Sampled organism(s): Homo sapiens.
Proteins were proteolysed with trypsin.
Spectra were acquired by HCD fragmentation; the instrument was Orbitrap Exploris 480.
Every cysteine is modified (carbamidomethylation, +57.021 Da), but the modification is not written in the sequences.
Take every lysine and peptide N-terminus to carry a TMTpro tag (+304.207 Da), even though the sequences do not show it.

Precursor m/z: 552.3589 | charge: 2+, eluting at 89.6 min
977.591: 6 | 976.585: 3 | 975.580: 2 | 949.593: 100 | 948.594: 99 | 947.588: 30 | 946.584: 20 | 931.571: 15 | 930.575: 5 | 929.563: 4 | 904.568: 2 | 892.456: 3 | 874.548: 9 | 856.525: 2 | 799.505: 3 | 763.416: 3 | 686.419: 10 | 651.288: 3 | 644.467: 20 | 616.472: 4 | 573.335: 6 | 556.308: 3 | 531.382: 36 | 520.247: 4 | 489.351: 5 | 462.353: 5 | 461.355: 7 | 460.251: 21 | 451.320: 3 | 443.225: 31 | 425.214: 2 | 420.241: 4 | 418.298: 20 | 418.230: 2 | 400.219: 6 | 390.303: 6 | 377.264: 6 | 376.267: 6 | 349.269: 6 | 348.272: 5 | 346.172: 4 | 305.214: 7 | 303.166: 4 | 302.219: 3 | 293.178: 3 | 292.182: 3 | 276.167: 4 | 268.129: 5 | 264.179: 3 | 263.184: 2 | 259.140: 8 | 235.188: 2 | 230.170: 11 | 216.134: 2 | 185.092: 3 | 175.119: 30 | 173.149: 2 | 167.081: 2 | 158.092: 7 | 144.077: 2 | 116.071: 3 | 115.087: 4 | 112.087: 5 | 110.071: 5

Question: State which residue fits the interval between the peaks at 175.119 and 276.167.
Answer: The gap comes to 101.048. The residue that fits is threonine (T), residue mass 101.048.

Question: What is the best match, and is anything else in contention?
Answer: LLIPSTR
Posterior probability: 0.95

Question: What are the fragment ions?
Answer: 112.087 (immonium R-NH3) | 158.092 (y1-NH3) | 175.119 (y1) | 259.140 (y2-NH3) | 276.167 (y2) | 305.214 (whole tag) | 346.172 (y3-NH3) | 390.303 (a1) | 418.298 (b1) | 443.225 (y4-NH3) | 460.251 (y4) | 531.382 (b2) | 556.308 (y5-NH3) | 573.335 (y5) | 616.472 (a3) | 644.467 (b3) | 686.419 (y6)

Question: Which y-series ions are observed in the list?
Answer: y1, y2, y4, y5 and y6.